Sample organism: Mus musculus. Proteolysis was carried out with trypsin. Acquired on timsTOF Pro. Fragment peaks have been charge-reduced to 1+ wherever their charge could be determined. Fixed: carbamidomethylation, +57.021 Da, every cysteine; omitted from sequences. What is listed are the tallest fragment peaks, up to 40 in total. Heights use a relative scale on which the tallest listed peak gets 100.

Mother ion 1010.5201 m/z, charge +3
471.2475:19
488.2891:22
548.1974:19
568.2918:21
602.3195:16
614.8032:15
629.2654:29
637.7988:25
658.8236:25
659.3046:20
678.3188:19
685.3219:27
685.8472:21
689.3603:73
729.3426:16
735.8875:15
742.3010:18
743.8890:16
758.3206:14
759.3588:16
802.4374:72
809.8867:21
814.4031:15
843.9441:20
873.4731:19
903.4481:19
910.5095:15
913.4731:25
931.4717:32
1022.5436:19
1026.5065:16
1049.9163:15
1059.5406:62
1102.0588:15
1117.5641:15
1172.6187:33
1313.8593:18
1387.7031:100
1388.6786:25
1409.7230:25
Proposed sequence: LVEEQENKFQAAVIEELQELSNEALR
P(correct): 90%
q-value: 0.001
Fragment matches:
471.2475:19 (b4)
488.2891:22 (y4)
548.1974:19 (unknown)
568.2918:21 (unknown)
602.3195:16 (y5)
614.8032:15 (b10-NH3++)
629.2654:29 (unknown)
637.7988:25 (unknown)
658.8236:25 (b11++)
659.3046:20 (unknown)
678.3188:19 (unknown)
685.3219:27 (unknown)
685.8472:21 (unknown)
689.3603:73 (y6)
729.3426:16 (unknown)
735.8875:15 (unknown)
742.3010:18 (unknown)
743.8890:16 (b13++)
758.3206:14 (unknown)
759.3588:16 (unknown)
802.4374:72 (y7)
809.8867:21 (unknown)
814.4031:15 (unknown)
843.9441:20 (unknown)
873.4731:19 (unknown)
903.4481:19 (unknown)
910.5095:15 (unknown)
913.4731:25 (y8-H2O)
931.4717:32 (y8)
1022.5436:19 (unknown)
1026.5065:16 (unknown)
1049.9163:15 (unknown)
1059.5406:62 (y9)
1102.0588:15 (unknown)
1117.5641:15 (b9)
1172.6187:33 (y10)
1313.8593:18 (unknown)
1387.7031:100 (b12)
1388.6786:25 (unknown)
1409.7230:25 (unknown)